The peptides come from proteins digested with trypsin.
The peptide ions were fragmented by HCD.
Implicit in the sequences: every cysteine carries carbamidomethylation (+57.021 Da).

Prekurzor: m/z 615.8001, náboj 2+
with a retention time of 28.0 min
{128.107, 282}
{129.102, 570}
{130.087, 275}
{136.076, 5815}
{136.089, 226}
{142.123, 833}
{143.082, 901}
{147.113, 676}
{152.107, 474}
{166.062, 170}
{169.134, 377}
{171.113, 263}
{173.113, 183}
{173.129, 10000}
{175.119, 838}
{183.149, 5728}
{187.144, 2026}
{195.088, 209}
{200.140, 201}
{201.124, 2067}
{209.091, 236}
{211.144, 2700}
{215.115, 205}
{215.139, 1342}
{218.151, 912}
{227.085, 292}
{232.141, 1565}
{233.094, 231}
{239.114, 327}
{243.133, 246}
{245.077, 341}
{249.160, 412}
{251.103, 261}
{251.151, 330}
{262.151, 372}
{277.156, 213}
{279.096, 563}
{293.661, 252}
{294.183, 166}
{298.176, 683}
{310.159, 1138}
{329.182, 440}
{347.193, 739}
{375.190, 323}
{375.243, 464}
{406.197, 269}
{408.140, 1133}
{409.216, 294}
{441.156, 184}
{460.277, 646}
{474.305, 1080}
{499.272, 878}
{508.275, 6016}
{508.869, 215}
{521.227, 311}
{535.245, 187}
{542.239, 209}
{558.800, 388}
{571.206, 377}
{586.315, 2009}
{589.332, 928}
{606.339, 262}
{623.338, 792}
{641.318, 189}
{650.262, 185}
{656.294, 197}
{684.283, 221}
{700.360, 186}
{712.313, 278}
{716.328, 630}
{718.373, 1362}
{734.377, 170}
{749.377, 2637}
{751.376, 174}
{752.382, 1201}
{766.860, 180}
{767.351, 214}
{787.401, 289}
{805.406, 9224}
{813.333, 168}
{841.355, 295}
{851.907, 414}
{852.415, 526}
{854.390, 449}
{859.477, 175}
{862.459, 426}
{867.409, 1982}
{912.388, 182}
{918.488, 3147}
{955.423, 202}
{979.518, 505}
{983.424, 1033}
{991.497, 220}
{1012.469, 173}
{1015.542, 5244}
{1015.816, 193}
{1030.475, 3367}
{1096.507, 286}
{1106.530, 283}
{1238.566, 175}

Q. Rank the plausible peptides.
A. SLYDEYLEAK, high

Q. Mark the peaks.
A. 129.102 (y1-H2O), 130.087 (y1-NH3), 136.076 (immonium Y), 147.113 (y1), 173.129 (a2), 200.140 (y2-H2O), 201.124 (b2), 218.151 (y2), 329.182 (y3-H2O), 347.193 (y3), 406.197 (internal-EYL), 408.140 (internal-YDE), 460.277 (y4), 521.227 (internal-LYDE), 535.245 (internal-EYLE), 571.206 (internal-YDEY), 623.338 (y5), 734.377 (y6-H2O), 752.382 (y6), 867.409 (y7), 1012.469 (y8-H2O), 1030.475 (y8)

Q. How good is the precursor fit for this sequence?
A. theoretical_mz=615.7981; error=+3.3 ppm.

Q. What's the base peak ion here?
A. Peak at m/z 173.129, assigned a2: the first 2 residues (SL), charge 1+, minus CO.